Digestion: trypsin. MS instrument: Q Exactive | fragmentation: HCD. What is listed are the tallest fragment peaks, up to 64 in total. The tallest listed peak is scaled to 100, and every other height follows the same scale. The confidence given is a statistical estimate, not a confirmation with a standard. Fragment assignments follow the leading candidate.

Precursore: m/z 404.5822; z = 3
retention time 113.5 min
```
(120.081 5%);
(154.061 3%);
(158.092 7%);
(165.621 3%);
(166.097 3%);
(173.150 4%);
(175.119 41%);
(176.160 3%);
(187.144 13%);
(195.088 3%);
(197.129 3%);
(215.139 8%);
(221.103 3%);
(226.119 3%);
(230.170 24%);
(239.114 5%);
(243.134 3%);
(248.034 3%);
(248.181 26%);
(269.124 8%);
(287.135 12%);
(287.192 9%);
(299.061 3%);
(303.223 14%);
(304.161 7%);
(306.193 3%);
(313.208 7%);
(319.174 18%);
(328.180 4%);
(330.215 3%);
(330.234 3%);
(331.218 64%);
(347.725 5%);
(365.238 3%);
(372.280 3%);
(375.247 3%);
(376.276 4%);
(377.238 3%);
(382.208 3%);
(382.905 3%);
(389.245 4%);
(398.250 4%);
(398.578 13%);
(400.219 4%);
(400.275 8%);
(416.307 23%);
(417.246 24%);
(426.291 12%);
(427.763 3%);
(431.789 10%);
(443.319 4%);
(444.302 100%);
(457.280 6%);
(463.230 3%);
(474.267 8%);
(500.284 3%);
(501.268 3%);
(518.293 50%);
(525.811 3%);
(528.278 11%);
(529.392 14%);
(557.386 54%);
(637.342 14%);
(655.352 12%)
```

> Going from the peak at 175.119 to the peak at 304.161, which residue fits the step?
The gap equals 129.042 and corresponds to glutamate (E), which has a residue mass of 129.043.

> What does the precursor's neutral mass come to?
1210.725 Da, the result of (m/z minus 1.00728) times 3.

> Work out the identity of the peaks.
175.119,y1+
304.161,y2+
417.246,y3+
518.293,y4+
655.352,y5+
328.180,y5++
331.218,b1+
444.302,b2+
557.386,b3+
347.725,b4++
398.250,b5++
158.092,y1-NH3+
287.135,y2-NH3+
400.219,y3-NH3+
500.284,y4-H2O+
501.268,y4-NH3+
637.342,y5-H2O+
319.174,y5-H2O++
426.291,b2-H2O+
389.245,b5-H2O++
303.223,a1+
416.307,a2+
529.392,a3+
398.578,precursor-H2O+++
187.144,internal TL-CO
197.129,internal TL-H2O
215.139,internal TL
221.103,internal HT-H2O
239.114,internal HT
243.134,internal LE
230.170,tag ion

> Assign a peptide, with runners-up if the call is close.
[+229.1629]-TLLHTLER, 99%

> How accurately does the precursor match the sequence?
m/z calculated: 404.5818. Resulting error: +0.9 ppm.